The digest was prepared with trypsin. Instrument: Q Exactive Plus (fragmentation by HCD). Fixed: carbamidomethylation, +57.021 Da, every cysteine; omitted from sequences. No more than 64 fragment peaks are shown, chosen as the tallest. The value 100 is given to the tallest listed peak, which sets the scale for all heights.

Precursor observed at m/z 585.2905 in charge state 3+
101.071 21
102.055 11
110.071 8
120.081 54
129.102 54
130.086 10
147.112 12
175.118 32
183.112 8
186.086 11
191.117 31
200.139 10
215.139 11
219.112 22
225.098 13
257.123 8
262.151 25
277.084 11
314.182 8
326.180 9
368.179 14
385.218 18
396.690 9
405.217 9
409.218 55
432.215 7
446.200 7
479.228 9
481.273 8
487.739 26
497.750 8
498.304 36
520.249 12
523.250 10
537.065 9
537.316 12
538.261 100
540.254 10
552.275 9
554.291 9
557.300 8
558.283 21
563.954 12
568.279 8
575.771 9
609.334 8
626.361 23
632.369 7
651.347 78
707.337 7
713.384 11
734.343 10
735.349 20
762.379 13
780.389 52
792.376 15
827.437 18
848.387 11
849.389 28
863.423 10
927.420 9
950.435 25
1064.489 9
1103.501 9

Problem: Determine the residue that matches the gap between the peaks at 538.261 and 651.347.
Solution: Delta = 113.086; match: leucine or isoleucine (L/I) (residue mass 113.084).

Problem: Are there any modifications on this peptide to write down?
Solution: Yes. Modification list: oxidation on M9.

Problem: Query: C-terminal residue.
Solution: Arginine (R).

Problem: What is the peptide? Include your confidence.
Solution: KANALQSNM[+15.9949]ELEFSR
Conf.: 0.99

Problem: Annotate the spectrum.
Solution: 101.071: Q immonium | 102.055: E immonium | 120.081: F immonium | 175.118: y1 | 183.112: b2-NH3 | 186.086: AN internal | 200.139: b2 | 257.123: ANA internal | 262.151: y2 | 277.084: M[+15.9949]E internal | 314.182: b3 | 326.180: y5(2+) | 385.218: b4 | 405.217: b8-H2O(2+) | 409.218: y3 | 479.228: b9-NH3(2+) | 481.273: b5-NH3 | 487.739: b9(2+) | 498.304: b5 | 520.249: y4-H2O | 538.261: y4 | 563.954: p-CH4SO(3+) | 609.334: b6-NH3 | 626.361: b6 | 651.347: y5 | 762.379: y6-H2O | 780.389: y6 | 827.437: b8 | 863.423: y7-CH4SO | 927.420: y7

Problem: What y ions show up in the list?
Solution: y1, y2, y3, y4, y5, y6 and y7.

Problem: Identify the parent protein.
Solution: aconitate hydratase (AXG93_1409s1050, A0A176WHX0), residues 373 to 387.

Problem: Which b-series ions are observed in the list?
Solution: b2, b3, b4, b5, b6, b8 and b9.

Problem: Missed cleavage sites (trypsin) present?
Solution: Yes; the enzyme missed 1, after K1.